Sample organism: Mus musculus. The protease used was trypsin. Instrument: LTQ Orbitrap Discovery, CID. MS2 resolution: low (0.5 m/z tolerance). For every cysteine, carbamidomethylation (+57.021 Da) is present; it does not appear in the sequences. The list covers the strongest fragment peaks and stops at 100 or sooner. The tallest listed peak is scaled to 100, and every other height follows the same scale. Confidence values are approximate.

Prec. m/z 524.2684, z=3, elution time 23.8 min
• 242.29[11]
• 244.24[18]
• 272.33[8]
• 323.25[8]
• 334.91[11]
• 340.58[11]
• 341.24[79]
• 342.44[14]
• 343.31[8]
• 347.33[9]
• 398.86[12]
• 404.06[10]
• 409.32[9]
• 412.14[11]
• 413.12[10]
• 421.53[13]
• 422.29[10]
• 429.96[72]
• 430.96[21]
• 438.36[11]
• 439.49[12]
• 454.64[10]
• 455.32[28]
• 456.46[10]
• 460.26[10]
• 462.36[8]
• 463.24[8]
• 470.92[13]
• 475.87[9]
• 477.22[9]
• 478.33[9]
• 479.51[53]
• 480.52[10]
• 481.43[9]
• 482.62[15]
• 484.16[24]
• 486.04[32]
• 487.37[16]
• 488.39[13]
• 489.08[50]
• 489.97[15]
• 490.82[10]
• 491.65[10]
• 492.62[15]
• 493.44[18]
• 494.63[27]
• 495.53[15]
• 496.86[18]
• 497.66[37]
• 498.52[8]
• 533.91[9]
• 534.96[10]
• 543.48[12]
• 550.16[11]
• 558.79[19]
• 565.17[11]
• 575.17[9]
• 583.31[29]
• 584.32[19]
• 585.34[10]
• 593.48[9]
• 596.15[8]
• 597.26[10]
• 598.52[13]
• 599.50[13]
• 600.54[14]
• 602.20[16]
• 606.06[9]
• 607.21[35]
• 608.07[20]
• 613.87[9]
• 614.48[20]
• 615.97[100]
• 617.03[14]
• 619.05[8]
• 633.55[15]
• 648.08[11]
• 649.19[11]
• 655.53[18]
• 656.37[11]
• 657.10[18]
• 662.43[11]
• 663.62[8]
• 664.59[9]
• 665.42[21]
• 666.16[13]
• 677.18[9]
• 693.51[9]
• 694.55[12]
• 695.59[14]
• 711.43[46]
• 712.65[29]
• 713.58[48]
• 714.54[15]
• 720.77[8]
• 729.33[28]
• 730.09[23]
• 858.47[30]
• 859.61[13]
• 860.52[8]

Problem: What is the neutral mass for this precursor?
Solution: 1569.783 Da [(m/z − 1.00728) × 3].

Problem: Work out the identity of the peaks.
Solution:
615.97,b10^2
341.24,y3
429.96,y7^2
479.51,y8^2
711.43,y6
858.47,y7
583.31,y5
455.32,y4
665.42,y11^2
558.79,b9^2
244.24,y2
859.61,y7+i
543.48,y9^2
242.29,b2
456.46,y4+i
664.59,b11^2
323.25,y3-H2O
860.52,b7

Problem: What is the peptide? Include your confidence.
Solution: IKEDQVM(+15.99)QQNPPK
Confidence in the match: secure

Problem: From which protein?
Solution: Myosin-6 (Myh6, Q02566), residues 71 to 83.

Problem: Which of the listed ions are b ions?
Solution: b2, b7, b9, b10 and b11.

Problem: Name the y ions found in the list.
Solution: y2, y3, y4, y5, y6, y7, y8, y9 and y11.

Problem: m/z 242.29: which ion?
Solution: Peak m/z 242.29 -> b2: the first 2 residues (IK), charge 1+.